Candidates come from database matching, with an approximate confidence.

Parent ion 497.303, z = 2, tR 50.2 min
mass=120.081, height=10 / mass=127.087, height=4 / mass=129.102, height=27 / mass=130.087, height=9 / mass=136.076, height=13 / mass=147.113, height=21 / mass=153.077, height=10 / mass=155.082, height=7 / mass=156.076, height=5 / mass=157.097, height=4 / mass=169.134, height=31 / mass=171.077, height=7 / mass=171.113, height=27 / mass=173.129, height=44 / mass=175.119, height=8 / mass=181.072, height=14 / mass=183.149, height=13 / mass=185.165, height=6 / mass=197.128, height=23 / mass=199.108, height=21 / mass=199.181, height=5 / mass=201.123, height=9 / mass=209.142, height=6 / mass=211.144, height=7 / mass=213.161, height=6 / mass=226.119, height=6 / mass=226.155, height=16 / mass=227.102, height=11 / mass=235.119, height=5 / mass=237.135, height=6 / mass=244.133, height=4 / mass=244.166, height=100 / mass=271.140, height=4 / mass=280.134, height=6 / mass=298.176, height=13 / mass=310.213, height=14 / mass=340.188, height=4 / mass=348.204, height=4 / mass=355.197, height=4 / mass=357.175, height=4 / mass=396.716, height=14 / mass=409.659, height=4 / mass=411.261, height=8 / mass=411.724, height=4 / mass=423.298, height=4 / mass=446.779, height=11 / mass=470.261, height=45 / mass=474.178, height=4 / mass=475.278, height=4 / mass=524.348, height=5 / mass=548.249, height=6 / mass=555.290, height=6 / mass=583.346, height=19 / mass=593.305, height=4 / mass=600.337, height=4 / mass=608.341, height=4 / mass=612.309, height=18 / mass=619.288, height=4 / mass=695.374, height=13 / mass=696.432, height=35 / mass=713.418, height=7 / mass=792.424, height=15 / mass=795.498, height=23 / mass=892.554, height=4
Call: TPVLLPEPK [near certain]
PTMs: none
Molecular formula: C47H80N10O13
Bond coverage: 7 of 8
Protein: RCC1-like domain-containing protein (SEUCBS140593_010583, A0ABP0D5F9)
Observed mass: 992.591 Da
Annotation:
244.166	y2
470.261	y4
696.432	y6
169.134	int. PV-28
171.113	a2
129.102	y1-18
197.128	int. PV
795.498	y7
199.108	b2
147.113	y1
583.346	y5
226.155	y2-18
310.213	int. PVL
298.176	b3
183.149	int. LP-28
446.779	y8^2+
227.102	int. PE
130.087	y1-17
411.261	b4
211.144	int. LP
213.161	int. VL
185.165	int. VL-28
524.348	b5
423.298	int. PVLL
355.197	y3-18
892.554	y8
340.188	int. LPE

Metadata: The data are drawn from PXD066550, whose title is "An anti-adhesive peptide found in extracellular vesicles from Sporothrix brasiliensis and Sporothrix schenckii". In terms of species, the sample is from Sporothrix sp. Cleavage enzyme: trypsin. Recorded with HCD fragmentation (instrument: Orbitrap Exploris 480).